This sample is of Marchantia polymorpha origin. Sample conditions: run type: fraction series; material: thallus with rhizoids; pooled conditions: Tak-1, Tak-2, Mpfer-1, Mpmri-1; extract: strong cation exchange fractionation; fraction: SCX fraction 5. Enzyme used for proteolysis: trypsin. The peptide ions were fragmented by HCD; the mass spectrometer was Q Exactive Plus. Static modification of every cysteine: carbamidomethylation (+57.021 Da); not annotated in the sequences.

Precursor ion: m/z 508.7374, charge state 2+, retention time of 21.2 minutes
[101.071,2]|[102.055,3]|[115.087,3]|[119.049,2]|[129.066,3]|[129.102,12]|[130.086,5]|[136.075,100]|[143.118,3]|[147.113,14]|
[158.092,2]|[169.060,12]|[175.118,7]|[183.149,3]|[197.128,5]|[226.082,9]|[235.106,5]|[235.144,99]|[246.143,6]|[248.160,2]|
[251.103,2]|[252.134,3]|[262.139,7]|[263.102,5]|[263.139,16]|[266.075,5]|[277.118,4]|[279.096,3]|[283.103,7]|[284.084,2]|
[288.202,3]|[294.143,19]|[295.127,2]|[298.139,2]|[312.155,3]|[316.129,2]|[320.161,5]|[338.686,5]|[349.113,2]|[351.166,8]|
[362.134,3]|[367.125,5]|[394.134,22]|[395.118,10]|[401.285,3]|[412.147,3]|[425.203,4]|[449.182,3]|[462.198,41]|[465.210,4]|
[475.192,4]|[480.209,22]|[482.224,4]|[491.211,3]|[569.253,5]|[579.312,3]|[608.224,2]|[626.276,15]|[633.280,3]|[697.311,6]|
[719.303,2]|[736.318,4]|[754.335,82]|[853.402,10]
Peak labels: 147.113 (y1), 262.139 (y2), 425.203 (y3), 482.224 (y4), 569.253 (y5), 626.276 (y6), 697.311 (y7), 754.335 (y8), 853.402 (y9), 263.139 (b2), 320.161 (b3), 129.102 (y1-18), 130.086 (y1-17), 736.318 (y8-18), 235.144 (a2), 101.071 (internal GA-28), 129.066 (internal GA), 251.103 (internal YD-28), 279.096 (internal YD), 136.075 (Imm-Y)
Candidates, best first:
* YVGAGSGYDK (confidence 99%)
Mods: none
Formula: C45H65N11O16
Share of listed intensity explained: 60%
Bond coverage: 9 of 9
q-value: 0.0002
Organism: Marchantia polymorpha
Observed mass: 1015.460 Da